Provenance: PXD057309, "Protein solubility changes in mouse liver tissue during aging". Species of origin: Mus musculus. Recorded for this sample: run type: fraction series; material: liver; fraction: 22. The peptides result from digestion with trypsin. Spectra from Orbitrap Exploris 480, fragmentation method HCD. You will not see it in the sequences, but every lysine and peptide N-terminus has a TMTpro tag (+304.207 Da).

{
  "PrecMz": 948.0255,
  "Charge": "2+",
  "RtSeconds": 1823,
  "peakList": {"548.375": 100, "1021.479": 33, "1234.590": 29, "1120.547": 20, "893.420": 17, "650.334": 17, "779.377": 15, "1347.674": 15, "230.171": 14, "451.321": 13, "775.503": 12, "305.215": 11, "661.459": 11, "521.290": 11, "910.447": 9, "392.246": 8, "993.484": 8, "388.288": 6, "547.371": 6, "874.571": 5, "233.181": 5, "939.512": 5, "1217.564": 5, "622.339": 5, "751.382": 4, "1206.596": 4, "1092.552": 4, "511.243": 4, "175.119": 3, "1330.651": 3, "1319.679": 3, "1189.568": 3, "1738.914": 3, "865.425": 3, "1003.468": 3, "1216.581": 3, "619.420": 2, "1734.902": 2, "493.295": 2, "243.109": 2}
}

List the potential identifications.
SEEENQVNLPK, very high, 99%

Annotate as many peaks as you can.
548.375 = y(2), 1021.479 = b(6), 1234.590 = b(8), 1120.547 = b(7), 893.420 = b(5), 650.334 = b(3), 779.377 = b(4), 1347.674 = b(9), 451.321 = y(1), 775.503 = y(4), 305.215 = tag ion, 661.459 = y(3), 521.290 = b(2), 392.246 = b(1), 993.484 = a(6), 874.571 = y(5), 939.512 = parent-NH3++, 1217.564 = b(8)-NH3, 622.339 = a(3), 751.382 = a(4), 1206.596 = a(8), 1092.552 = a(7), 1330.651 = b(9)-NH3, 1319.679 = a(9), 865.425 = a(5), 1003.468 = b(6)-H2O, 1216.581 = b(8)-H2O, 493.295 = a(2), 243.109 = internal-NQ

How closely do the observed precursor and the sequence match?
Error +3.8 ppm vs. calculated m/z 948.0219.

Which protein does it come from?
GTP cyclohydrolase 1 (Gch1, Q05915), residues 51 to 61.

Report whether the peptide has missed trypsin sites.
None present.

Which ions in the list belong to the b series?
b1, b2, b3, b4, b5, b6, b7, b8 and b9.